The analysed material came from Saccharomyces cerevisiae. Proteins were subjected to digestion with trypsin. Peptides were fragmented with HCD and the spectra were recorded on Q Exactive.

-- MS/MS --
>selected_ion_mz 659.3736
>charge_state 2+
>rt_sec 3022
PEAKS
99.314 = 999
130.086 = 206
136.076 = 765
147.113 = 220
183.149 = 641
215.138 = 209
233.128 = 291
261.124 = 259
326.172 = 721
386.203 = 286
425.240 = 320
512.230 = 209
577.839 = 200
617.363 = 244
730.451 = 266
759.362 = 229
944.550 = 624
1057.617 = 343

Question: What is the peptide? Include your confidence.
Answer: YPLDVITLQQK, firm

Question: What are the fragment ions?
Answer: 147.113 is y1+, 617.363 is y5+, 730.451 is y6+, 944.550 is y8+, 1057.617 is y9+, 577.839 is y10++, 261.124 is b2+, 130.086 is y1-NH3+, 386.203 is y3-NH3+, 233.128 is a2+, 215.138 is int. IT, 326.172 is int. PLD, 425.240 is int. PLDV, 136.076 is imm. Y

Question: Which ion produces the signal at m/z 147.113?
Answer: m/z: 147.113 | Ion: y1+ | Description: the last residue (K), charge 1+

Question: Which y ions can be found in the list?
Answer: y1, y5, y6, y8, y9 and y10.

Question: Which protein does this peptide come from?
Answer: Pre-mRNA-splicing factor RSE1 (RSE1, Q04693), residues 1166 to 1176.

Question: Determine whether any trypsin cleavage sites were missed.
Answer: There are none.